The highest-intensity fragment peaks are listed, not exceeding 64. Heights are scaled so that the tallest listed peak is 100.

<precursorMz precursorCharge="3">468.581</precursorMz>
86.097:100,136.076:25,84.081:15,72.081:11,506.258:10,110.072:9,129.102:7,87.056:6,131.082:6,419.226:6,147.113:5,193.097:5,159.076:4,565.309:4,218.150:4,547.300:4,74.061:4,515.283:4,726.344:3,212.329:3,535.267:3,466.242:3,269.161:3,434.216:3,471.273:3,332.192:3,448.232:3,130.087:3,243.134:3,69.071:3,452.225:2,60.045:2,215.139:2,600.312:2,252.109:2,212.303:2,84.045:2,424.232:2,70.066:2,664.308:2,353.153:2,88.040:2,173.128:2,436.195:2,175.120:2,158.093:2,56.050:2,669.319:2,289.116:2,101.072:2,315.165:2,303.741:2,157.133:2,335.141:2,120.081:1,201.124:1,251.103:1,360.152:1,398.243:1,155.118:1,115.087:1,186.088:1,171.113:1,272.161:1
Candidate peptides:
1) LGGHTVLGYSSNAK (99%)
PTMs: none | Calculated monoisotopic mass: 1402.7205 Da | From protein: Pyrroline-5-carboxylate reductase (proC, A0ABN9YMD9) | Location: 21-34 | Species: Fructobacillus tropaeoli
Peak assignments: [(86.097, "Imm-L/I"), (136.076, "Imm-Y"), (84.081, "Imm-K-NH3"), (72.081, "Imm-V"), (506.258, "y5+"), (110.072, "Imm-H"), (129.102, "y1-H2O+"), (87.056, "Imm-N"), (419.226, "y4+"), (147.113, "y1+"), (565.309, "b6+"), (218.150, "y2+"), (547.300, "b6-H2O+"), (74.061, "y1++"), (726.344, "y7+"), (466.242, "b5+"), (332.192, "y3+"), (448.232, "b5-H2O+"), (130.087, "y1-NH3+"), (60.045, "Imm-S"), (252.109, "internal GGH"), (158.093, "internal NA-CO"), (669.319, "y6+"), (289.116, "internal SSN"), (315.165, "y3-NH3+"), (201.124, "y2-NH3+"), (251.103, "internal YS"), (360.152, "internal SSNA"), (186.088, "internal NA"), (171.113, "b2+")]
Probably mixed in: SALEVNM(ox)R/2 at m/z 468.23, with b2+ 159.076, y1+ 175.120, b3+ 272.161, y3+ 436.195, y4+ 535.267, y5+ 664.308

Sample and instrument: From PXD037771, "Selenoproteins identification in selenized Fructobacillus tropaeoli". Derived from Fructobacillus tropaeoli. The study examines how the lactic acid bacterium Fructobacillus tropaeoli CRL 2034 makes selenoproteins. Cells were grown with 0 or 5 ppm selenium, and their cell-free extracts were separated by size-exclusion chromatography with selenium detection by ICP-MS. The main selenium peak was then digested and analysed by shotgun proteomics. Recorded for this sample: strain: CRL 2034; material: cell-free extract; medium: MRSf; time: 24 h growth; extract: size-exclusion chromatography selenium peak fraction, trypsin digest. The enzyme used for digestion was trypsin. The measurements used Q Exactive HF as the mass spectrometer and HCD for fragmentation.